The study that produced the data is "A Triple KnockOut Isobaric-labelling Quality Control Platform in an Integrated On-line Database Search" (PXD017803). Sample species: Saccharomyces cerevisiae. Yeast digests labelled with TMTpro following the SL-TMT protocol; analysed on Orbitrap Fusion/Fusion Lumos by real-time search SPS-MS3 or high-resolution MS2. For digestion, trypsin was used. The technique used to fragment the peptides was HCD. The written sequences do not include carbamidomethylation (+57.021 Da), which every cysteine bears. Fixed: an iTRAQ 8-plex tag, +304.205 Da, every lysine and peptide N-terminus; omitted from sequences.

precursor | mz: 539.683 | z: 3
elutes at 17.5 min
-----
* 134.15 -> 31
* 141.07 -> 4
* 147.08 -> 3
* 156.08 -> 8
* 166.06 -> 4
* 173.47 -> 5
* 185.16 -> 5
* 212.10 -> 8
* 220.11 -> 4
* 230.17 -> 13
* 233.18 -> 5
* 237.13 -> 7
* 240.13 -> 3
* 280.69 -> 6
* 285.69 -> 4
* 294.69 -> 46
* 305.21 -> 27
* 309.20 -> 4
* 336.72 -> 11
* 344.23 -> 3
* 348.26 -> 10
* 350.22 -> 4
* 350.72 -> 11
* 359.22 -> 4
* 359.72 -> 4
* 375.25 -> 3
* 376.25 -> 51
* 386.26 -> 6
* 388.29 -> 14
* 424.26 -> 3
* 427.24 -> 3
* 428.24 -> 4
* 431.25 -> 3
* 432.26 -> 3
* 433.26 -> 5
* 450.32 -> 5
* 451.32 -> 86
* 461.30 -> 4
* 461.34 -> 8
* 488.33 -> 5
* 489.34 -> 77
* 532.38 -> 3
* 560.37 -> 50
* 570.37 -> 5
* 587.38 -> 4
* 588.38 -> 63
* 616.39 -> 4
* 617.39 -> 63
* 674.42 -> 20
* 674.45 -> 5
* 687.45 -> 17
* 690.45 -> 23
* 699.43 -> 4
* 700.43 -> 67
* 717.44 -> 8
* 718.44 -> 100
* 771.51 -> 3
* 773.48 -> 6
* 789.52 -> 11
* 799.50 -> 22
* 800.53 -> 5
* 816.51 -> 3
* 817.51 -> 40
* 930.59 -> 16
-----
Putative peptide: ALAGTVLVHK (prob. 0.99)
Modified residues: only the fixed ones
Matched intensity: 76%
Backbone bonds with an ion: 9 of 9
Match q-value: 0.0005
From protein: Dihydroxyacetone kinase 1 (DAK1, P54838)
Species: Saccharomyces cerevisiae
Precursor neutral mass: 1616.027 Da
Residues the ladder does not order: none
What each peak is: y1 +K = 451.32, y2 +H = 588.38, y2++ = 294.69, y3 +V = 687.45, y3++ = 344.23, y4 +L = 800.53, b1 +A = 376.25, b2 +L = 489.34, b3 +A = 560.37, b4 +G = 617.39, b5 +T = 718.44, b6 +V = 817.51, b7 +L = 930.59, y2-H2O = 570.37, b5-H2O = 700.43, b6-H2O = 799.50, a1 = 348.26, a2 = 461.34, a3 = 532.38, a5 = 690.45, a6 = 789.52, int VH = 237.13, int LVH = 350.22, intact tag = 305.21